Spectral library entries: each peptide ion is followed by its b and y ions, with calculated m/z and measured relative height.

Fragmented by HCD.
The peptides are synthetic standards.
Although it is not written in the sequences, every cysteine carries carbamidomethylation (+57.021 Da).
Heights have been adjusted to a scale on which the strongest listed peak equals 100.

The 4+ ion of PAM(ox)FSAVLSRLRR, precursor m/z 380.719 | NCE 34
169.0972;45 b2
175.1190;100 y1
267.5120;3 y6+++
300.5348;14 y7+++
300.7063;4 y4++
316.1326;54 b3
324.2138;8 y8+++
344.2223;12 y5++
353.2245;6 y9+++
400.7643;66 y6++
402.2473;9 y10+++
444.3041;2 y3
450.2985;55 y7++
463.2010;12 b4
474.9381;2 y12+++
485.8171;56 y8++
529.3331;73 y9++
550.2330;4 b5
602.8673;58 y10++
621.2701;2 b6

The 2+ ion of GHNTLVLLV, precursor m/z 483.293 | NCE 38
118.0863;52 y1
195.0876;24 b2
231.1703;38 y2
523.2623;79 b5
622.3307;100 b6
735.4148;21 b7

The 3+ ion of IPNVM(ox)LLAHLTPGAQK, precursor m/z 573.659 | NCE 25
147.1128;7 y1
211.1441;11 b2
325.1870;2 b3
424.2554;2 b4
426.2403;16 y8++
461.7589;2 y9++
500.2827;24 y5
503.2811;27 b9++
518.3009;5 y10++
559.8232;8 b10++
574.8430;6 y11++
601.3304;26 y6
610.3470;14 b11++
648.3607;21 y12++
684.3749;3 b6
697.8948;20 y13++
714.4145;18 y7
722.9027;14 b14++
754.9163;75 y14++
786.9319;6 b15++
803.4427;100 y15++
851.4734;6 y8
868.4961;3 b8
922.5105;6 y9
1219.6868;2 b11

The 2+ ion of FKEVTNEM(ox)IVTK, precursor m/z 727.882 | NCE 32
147.1128;25 y1
248.1605;62 y2
276.1707;100 b2
347.2289;25 y3
360.1898;4 b6++
405.2133;77 b3
424.7111;2 b7++
460.3130;15 y4
498.2288;6 b8++
504.2816;22 b4
554.7708;3 b9++
590.2999;3 y10++
604.3050;2 b10++
605.3293;5 b5
607.3484;17 y5
654.3474;39 y11++
719.3723;15 b6
736.3909;12 y6
848.4149;6 b7
850.4339;25 y7
951.4816;73 y8
995.4503;10 b8
1050.5499;47 y9
1108.5343;10 b9
1179.5925;82 y10
1207.6028;8 b10
1308.6504;2 b11

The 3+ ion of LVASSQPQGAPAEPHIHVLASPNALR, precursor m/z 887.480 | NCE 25
175.1190;2 y1
213.1598;15 b2
284.1969;9 b3
288.2030;1 y2
329.1876;1 y6++
359.2401;1 y3
371.2289;8 b4
458.2609;4 b5
539.3118;2 y10++
570.3358;2 y5
586.3195;22 b6
595.8538;1 y11++
657.3679;3 y6
664.3833;1 y12++
683.3723;1 b7
712.9097;19 y13++
728.4050;3 y7
735.8704;1 b15++
777.4310;2 y14++
792.4125;1 b16++
811.4308;4 b8
812.9495;1 y15++
841.4890;6 y8
860.9419;1 b17++
861.4759;43 y16++
868.4523;1 b9
896.9945;5 y17++
910.4761;1 b18++
925.5052;13 y18++
939.4894;5 b10
967.0181;1 b19++
989.5345;2 y19++
1002.5367;1 b20++
1038.0609;100 y20++
1077.6163;4 y10
1094.5791;2 b22++
1102.0902;2 y21++
1145.6062;4 y22++
1189.1222;3 y23++
1224.6407;5 y24++
1236.6219;1 b13
1424.8121;3 y13
1721.9446;1 y16